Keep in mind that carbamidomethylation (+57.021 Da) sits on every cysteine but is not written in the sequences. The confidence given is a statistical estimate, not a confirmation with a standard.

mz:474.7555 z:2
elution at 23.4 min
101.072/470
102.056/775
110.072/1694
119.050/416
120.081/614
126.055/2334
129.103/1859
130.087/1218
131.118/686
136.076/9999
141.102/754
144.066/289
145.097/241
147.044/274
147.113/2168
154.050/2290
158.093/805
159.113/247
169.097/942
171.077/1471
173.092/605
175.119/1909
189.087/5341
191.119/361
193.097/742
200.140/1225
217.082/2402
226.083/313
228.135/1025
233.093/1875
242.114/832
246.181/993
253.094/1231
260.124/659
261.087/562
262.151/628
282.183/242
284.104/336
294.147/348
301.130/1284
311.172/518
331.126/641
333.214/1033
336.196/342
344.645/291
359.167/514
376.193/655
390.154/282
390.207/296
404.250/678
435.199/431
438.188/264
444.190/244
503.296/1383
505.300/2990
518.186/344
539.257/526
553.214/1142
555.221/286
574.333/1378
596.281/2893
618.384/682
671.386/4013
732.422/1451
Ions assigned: y_1 at 147.113 | y_2 at 246.181 | y_3 at 333.214 | y_4 at 404.250 | y_5 at 505.300 | y_6 at 618.384 | y_7 at 732.422 | b_2 at 217.082 | b_3 at 331.126 | y_1-H2O at 129.103 | y_1-NH3 at 130.087 | a_2 at 189.087 | TAS-H2O internal at 242.114 | TAS internal at 260.124 | E immonium at 102.056
Peptide: SENITASVK, 0.99
Modified residues: none
Precursor error: +4.3 ppm
Share of listed intensity explained: 31%
Cleavages seen: 7 of 8
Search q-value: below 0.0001
Protein: AAA+ ATPase domain-containing protein (HMPREF9195_01907, A0AA87TEF9)
Protein positions: 191-199
Neutral mass: 947.496 Da
Residues the ladder does not order: S1-E2
Probably co-isolated: YHHDYIGYNSR, 3+, precursor 475.55. Ions: y_1 at 175.119 | y_2 at 262.151 | b_2 at 301.130 | y_3 at 376.193 | b_3 at 438.188 | y_4 at 539.257 | b_4 at 553.214 | y_5 at 596.281

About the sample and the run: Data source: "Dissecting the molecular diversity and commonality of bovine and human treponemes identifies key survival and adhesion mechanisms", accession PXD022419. Experimental condition: material: cell pellet. Proteolytic enzyme: trypsin. These spectra were measured on Q Exactive.